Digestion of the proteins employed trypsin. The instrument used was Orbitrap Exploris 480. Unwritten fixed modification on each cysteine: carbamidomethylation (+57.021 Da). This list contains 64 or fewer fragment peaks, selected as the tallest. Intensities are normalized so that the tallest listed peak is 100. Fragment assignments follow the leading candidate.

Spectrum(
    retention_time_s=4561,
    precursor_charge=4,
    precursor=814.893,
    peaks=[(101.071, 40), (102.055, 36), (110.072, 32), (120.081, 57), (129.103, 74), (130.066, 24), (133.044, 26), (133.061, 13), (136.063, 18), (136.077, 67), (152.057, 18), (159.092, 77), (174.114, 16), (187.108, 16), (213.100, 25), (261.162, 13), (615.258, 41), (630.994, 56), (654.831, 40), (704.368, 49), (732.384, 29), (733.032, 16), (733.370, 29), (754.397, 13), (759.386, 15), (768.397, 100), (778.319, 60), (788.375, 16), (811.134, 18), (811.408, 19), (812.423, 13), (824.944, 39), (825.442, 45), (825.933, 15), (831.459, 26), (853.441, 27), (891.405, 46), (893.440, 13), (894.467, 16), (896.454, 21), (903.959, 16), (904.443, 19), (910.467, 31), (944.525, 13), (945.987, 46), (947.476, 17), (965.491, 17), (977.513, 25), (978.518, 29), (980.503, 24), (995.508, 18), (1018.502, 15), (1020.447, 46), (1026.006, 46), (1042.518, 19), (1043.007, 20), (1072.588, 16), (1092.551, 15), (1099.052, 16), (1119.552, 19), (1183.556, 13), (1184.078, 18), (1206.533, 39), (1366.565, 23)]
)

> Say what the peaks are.
213.100: y2+ +HG, 615.258: y5+ +CLE, 778.319: y6+ +Y, 891.405: y7+ +L, 1020.447: y8+ +E, 1206.533: y9+ +W, 1366.565: y10+ +C, 759.386: b6+, 896.454: b7+ +H, 995.508: b8+ +V, 654.831: b12++, 704.368: b13++ +V, 768.397: b14++ +Q, 824.944: b15++ +I, 853.441: b16++ +G, 910.467: b17++ +N, 945.987: b18++ +A, 630.994: b18+++, 1026.006: b19++ +C, 1183.556: b21++ +WE, 977.513: b8-H2O+, 101.071: imm Q, 102.055: imm E, 110.072: imm H, 133.044: imm C(cam), 136.077: imm Y, 159.092: imm W, 825.442: b15++ isotope, 978.518: b8-H2O+ isotope

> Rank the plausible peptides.
RECISIHVGQAGVQIGNACWELYCLEHG, confident

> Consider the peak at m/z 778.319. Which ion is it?
It is y6+ at m/z 778.319: the last 6 residues (YCLEHG), charge 1+.

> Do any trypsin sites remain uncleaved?
1, namely after R1.